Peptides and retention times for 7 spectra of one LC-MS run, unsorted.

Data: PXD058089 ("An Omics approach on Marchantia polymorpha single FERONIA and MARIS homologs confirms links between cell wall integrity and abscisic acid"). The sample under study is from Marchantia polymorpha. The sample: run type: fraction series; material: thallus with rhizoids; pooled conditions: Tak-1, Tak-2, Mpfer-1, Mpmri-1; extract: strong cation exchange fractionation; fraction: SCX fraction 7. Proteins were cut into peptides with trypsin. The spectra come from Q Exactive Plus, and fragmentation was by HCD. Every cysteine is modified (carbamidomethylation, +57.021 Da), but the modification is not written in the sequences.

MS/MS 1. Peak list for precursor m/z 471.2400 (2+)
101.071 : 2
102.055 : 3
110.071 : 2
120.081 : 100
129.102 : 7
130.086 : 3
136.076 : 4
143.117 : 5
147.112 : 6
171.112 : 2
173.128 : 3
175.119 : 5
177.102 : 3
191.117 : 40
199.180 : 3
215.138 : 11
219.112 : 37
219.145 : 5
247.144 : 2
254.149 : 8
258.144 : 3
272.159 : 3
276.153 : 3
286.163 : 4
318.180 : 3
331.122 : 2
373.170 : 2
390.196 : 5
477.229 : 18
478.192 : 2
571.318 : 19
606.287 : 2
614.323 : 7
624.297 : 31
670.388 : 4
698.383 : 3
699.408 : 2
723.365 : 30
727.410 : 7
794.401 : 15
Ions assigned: 147.112 (y1 +K); 276.153 (y2 +E); 390.196 (y3 +N); 477.229 (y4 +S); 624.297 (y5 +F); 723.365 (y6 +V); 794.401 (y7 +A); 219.112 (b2 +FA); 318.180 (b3 +V); 129.102 (y1-18); 130.086 (y1-17); 258.144 (y2-18); 373.170 (y3-17); 606.287 (y5-18); 191.117 (a2); 143.117 (internal-AV-28); 171.112 (internal-AV); 247.144 (internal-VF); 331.122 (internal-SNE); 478.192 (internal-FSNE); 102.055 (imm(E)); 120.081 (imm(F))
Putative peptide: FAVFSNEK, probability 99%
RT (min): 50.6

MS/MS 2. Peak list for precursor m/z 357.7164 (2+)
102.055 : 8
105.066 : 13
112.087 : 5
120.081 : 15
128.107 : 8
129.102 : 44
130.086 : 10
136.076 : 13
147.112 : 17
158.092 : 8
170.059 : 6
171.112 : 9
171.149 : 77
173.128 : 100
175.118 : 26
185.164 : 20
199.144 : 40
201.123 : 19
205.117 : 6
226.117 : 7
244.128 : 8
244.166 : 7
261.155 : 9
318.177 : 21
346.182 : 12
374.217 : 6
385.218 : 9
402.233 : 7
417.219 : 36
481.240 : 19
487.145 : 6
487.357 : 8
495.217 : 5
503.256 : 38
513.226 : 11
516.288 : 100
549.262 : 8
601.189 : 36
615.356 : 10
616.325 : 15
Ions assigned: 175.118 (y1 +R); 346.182 (y3 +GN); 417.219 (y4 +A); 516.288 (y5 +V); 615.356 (y6 +V); 199.144 (b2 +VV); 158.092 (y1-17); 171.149 (a2); 112.087 (imm(R-17))
Putative peptide: VVVAGNR, probability 99%
RT (min): 10.3

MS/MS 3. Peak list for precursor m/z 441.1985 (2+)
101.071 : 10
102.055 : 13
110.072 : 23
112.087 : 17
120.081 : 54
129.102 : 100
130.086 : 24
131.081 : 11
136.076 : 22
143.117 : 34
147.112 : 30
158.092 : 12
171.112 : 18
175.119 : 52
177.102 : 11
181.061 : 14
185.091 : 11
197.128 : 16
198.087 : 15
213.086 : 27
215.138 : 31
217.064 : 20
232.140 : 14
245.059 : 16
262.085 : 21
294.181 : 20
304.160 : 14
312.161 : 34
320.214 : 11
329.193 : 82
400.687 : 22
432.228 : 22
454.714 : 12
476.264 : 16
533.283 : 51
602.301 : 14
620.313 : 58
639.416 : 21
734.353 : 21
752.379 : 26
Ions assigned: 175.119 (y1 +R); 232.140 (y2 +G); 329.193 (y3 +P); 476.264 (y4 +F); 533.283 (y5 +G); 620.313 (y6 +S); 734.353 (y7 +N); 262.085 (b2 +M[Oxidation]N); 158.092 (y1-17); 602.301 (y6-18); 198.087 (b2-64); 245.059 (b2-17); 112.087 (imm(R-17)); 120.081 (imm(F))
Putative peptide: M[Oxidation]NSGFPGR, probability 99%
RT (min): 22.1

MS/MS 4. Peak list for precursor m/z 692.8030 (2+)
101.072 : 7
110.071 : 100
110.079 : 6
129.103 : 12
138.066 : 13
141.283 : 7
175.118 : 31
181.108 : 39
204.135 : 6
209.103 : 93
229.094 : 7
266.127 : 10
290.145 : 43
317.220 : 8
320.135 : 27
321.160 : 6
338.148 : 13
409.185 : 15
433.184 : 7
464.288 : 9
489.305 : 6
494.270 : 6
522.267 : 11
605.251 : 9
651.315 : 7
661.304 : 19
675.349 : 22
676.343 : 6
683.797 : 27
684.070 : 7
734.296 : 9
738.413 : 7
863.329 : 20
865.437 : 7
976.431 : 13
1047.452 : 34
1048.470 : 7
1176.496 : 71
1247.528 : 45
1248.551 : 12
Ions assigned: 175.118 (y1 +R); 290.145 (y2 +D); 605.251 (y5 +AED); 734.296 (y6 +E); 863.329 (y7 +E); 976.431 (y8 +L); 1047.452 (y9 +A); 1176.496 (y10 +E); 1247.528 (y11 +A); 209.103 (b2 +HA); 338.148 (b3 +E); 409.185 (b4 +A); 522.267 (b5 +L); 651.315 (b6 +E); 320.135 (b3-18); 181.108 (a2); 494.270 (a5); 683.797 (precursor-18(2+)); 110.071 (imm(H))
Putative peptide: HAEALEEAEDDR, probability 99%
RT (min): 28.3

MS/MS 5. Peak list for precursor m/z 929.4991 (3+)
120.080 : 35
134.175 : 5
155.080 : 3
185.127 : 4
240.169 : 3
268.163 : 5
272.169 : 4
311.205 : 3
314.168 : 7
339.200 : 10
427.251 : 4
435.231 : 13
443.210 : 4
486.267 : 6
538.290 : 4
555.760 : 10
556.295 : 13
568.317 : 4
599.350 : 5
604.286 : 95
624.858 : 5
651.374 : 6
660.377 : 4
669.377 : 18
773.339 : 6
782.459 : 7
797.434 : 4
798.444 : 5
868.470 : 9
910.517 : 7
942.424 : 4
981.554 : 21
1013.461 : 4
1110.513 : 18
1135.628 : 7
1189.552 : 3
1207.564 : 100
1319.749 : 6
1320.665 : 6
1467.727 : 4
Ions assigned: 272.169 (y2 +PR); 435.231 (y3 +Y); 942.424 (y7); 1013.461 (y8 +A); 1110.513 (y9 +P); 555.760 (y9(2+)); 1207.564 (y10 +P); 604.286 (y10(2+)); 1467.727 (y12 +FL); 185.127 (b2 +IA); 314.168 (b3 +E); 427.251 (b4 +L); 556.295 (b5 +E); 669.377 (b6 +I); 782.459 (b7 +I); 910.517 (b8 +Q); 981.554 (b9 +A); 1135.628 (b11 +PG); 1319.749 (b13 +LA); 1189.552 (y10-18); 155.080 (internal-PG); 268.163 (internal-PGL); 339.200 (internal-APGL); 443.210 (internal-AELE); 486.267 (internal-PGLAF); 599.350 (internal-PGLAFL); 120.080 (imm(F))
Putative peptide: IAELEIIQAPGLAFLPPATYQDYPR, probability 99%
RT (min): 97.8

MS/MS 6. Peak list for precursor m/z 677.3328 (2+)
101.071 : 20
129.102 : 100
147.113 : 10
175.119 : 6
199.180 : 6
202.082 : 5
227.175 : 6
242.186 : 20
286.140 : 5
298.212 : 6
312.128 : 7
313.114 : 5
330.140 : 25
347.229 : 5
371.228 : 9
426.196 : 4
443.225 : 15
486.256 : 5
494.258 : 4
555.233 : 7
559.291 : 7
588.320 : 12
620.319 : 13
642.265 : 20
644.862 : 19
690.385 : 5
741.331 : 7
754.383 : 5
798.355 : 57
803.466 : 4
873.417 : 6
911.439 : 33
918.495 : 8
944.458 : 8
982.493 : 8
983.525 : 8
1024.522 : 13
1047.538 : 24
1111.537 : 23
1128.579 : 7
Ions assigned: 175.119 (y1 +R); 555.233 (y4 +GYC); 642.265 (y5 +S); 741.331 (y6 +V); 798.355 (y7 +G); 911.439 (y8 +I); 1024.522 (y9 +L); 202.082 (b2 +NS); 330.140 (b3 +Q); 443.225 (b4 +L); 312.128 (b3-18); 313.114 (b3-17); 426.196 (b4-17); 101.071 (imm(Q))
Putative peptide: NSQLIGVSGYCR, probability 99%
Apparently also in the isolation window: LKEDIM[Oxidation]LM[Oxidation]SLK, 2+, precursor 676.86. Ions: 147.113 (y1); 242.186 (b2); 347.229 (y3); 371.228 (b3); 486.256 (b4); 754.383 (y6); 982.493 (y8); 1111.537 (y9)
RT (min): 56.2

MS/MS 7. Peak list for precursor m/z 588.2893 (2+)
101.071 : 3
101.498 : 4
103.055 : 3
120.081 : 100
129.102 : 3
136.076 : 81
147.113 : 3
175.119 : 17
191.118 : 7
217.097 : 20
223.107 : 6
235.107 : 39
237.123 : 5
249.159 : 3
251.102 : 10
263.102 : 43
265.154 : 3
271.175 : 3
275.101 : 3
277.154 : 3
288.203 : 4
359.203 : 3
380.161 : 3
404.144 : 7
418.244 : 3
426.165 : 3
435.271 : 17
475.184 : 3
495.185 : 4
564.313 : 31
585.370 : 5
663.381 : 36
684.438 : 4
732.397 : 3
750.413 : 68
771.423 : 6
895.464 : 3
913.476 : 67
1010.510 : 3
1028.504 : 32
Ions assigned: 175.119 (y1 +R); 288.203 (y2 +L); 435.271 (y3 +F); 564.313 (y4 +E); 663.381 (y5 +V); 750.413 (y6 +S); 913.476 (y7 +Y); 1028.504 (y8 +D); 263.102 (b2 +FD); 426.165 (b3 +Y); 271.175 (y2-17); 418.244 (y3-17); 732.397 (y6-18); 895.464 (y7-18); 495.185 (b4-18); 235.107 (a2); 223.107 (internal-YS-28); 251.102 (internal-YS); 120.081 (imm(F)); 136.076 (imm(Y))
Putative peptide: FDYSVEFLR, probability 99%
RT (min): 82.4